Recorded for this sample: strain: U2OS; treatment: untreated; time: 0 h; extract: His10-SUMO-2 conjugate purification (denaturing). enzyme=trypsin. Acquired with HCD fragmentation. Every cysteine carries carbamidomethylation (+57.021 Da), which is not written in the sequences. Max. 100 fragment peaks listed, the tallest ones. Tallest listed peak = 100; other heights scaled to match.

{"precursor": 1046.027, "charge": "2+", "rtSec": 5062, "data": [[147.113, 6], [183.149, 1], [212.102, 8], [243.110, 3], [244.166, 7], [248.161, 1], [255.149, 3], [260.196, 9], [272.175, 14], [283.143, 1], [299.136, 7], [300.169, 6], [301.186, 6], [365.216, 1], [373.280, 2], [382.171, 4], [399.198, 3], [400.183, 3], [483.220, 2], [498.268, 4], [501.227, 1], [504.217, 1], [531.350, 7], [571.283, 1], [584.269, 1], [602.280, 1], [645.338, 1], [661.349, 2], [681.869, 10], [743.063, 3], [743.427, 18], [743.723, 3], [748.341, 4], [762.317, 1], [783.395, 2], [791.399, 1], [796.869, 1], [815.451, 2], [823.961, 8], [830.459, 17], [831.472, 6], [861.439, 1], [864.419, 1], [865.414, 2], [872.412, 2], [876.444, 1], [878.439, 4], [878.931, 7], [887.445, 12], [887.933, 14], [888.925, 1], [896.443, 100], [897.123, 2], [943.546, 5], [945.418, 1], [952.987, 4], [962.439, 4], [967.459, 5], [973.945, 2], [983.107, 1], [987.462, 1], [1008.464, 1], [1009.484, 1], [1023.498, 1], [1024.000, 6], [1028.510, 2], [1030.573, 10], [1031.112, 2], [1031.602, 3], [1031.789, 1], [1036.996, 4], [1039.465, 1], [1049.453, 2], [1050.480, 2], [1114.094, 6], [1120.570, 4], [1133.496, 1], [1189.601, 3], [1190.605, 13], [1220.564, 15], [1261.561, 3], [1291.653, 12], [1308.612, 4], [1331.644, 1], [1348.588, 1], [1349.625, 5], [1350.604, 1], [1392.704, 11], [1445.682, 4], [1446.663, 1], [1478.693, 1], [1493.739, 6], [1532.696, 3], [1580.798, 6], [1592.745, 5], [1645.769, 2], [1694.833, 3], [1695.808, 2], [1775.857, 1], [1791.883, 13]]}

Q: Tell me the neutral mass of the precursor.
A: The expression (m/z − 1.00728) × 2 evaluates to 2090.039 Da.

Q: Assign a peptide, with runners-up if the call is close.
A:
1. WLPNSTTTCSLSPDSAILK 0.99

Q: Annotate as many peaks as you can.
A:
| m/z | ion |
|---|---|
| 147.113 | y1 |
| 212.102 | int PN |
| 260.196 | y2 |
| 272.175 | a2 |
| 299.136 | int PNS |
| 300.169 | b2 |
| 373.280 | y3 |
| 400.183 | int PNST |
| 501.227 | int PNSTT |
| 531.350 | y5 |
| 602.280 | int PNSTTT |
| 743.427 | y7 |
| 830.459 | y8 |
| 887.445 | y17-18^2 |
| 887.933 | y17-17^2 |
| 896.443 | y17^2 |
| 943.546 | y9 |
| 952.987 | y18^2 |
| 1030.573 | y10 |
| 1190.605 | y11 |
| 1291.653 | y12 |
| 1392.704 | y13 |
| 1445.682 | b13 |
| 1493.739 | y14 |
| 1580.798 | y15 |
| 1694.833 | y16 |
| 1791.883 | y17 |

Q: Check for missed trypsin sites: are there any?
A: Zero missed sites.

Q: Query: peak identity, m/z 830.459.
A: The signal at m/z 830.459 corresponds to y8, namely the last 8 residues (SPDSAILK), charge 1+.